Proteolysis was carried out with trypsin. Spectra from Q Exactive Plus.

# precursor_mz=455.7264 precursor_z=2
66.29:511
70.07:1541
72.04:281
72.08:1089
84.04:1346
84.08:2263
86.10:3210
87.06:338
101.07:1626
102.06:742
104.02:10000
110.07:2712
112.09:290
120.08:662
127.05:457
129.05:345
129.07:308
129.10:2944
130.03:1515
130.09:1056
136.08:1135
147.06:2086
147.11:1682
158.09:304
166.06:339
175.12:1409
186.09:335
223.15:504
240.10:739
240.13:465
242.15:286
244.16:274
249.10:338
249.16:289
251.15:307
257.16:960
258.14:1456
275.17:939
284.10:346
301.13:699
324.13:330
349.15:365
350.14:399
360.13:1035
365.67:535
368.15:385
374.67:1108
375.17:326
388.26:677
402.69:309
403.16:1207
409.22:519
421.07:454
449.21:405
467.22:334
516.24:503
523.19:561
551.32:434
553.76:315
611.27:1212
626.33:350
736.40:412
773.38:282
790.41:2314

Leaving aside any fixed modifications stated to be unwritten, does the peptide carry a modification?
Yes, specifically propionamide on C1.

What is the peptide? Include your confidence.
C[Propionamide]GQYIQK (prob. 90%)

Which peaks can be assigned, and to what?
147.11,y1
275.17,y2
388.26,y3
551.32,y4
736.40,y6
360.13,b3
523.19,b4
129.10,y1-H2O
130.09,y1-NH3
257.16,y2-H2O
258.14,y2-NH3
147.06,a1
349.15,internal-GQY
84.04,imm Q-NH3
84.08,imm K-NH3
86.10,imm L/I
101.07,imm Q
136.08,imm Y